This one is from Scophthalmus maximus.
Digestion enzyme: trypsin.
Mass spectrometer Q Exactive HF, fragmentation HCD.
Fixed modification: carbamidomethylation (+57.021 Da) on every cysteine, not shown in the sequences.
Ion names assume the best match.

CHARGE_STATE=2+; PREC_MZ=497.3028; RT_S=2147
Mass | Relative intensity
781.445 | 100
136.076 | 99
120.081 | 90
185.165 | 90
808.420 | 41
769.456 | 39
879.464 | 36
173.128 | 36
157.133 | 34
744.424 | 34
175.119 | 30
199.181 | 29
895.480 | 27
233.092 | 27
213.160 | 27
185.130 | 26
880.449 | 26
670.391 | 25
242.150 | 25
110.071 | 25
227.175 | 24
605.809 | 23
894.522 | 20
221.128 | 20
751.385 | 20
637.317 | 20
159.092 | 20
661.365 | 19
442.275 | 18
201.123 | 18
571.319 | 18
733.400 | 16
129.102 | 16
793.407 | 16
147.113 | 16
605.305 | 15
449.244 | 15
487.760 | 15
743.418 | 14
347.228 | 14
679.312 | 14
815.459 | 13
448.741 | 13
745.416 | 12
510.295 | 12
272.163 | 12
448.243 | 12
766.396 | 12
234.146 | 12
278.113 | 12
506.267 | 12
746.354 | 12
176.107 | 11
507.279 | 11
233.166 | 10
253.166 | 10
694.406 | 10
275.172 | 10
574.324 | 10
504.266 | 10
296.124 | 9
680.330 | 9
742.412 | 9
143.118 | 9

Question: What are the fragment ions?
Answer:
  129.102 y1-H2O
  136.076 Imm-Y
  147.113 y1
  185.165 a2
  213.160 b2
  234.146 y2
  272.163 int LSA
  347.228 y3
  510.295 y4
  694.406 y6
  781.445 y7
  894.522 y8

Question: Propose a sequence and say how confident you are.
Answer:
1. VLSALYLSK [secure, 99%]

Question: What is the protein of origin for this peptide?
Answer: Xin actin-binding repeat-containing protein 1-like (F2P81_019145, A0A6A4S765), residues 281 to 289 (shared; other genes: 2).

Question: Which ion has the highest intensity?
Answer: m/z 781.445 is y7: the last 7 residues (SALYLSK), charge 1+.